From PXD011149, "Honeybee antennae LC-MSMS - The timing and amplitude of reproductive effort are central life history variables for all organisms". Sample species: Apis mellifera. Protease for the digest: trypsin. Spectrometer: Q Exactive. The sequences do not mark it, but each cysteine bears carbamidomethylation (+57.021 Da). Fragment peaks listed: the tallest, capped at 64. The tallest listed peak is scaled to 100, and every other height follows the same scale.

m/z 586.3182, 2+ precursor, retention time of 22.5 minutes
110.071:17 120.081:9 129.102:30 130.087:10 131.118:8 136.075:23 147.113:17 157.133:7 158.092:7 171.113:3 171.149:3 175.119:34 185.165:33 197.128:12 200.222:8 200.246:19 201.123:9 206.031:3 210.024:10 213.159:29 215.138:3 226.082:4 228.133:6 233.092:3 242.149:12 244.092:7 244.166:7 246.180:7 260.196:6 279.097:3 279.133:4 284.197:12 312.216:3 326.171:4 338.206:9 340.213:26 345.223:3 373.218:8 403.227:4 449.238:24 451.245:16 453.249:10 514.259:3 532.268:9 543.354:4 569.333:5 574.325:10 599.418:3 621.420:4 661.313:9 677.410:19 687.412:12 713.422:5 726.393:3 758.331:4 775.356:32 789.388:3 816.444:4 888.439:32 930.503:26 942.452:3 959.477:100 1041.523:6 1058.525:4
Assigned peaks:
m/z 158.092: y1-17
m/z 171.113: internal VA
m/z 175.119: y1
m/z 185.165: a2
m/z 213.159: b2
m/z 226.082: internal NE-18
m/z 228.133: internal LN
m/z 244.092: internal NE
m/z 284.197: b3
m/z 403.227: y3
m/z 514.259: y4-18
m/z 532.268: y4
m/z 661.313: y5
m/z 758.331: y6-17
m/z 775.356: y6
m/z 888.439: y7
m/z 942.452: y8-17
m/z 959.477: y8
m/z 1041.523: y9-17
Proposed peptides: {"IVALNEEVER": "very strong"}
Mods: none | Precursor mass error: -2.2 ppm | Matched intensity: 44% | Backbone bonds with an ion: 7 of 9 | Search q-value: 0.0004 | From protein: Nuclear pore glycoprotein p62 isoform X1 (LOC409734, A0A7M7H2J8) | Residues: 307-316 | Protein's organism: Apis mellifera | Measured neutral mass: 1170.622 Da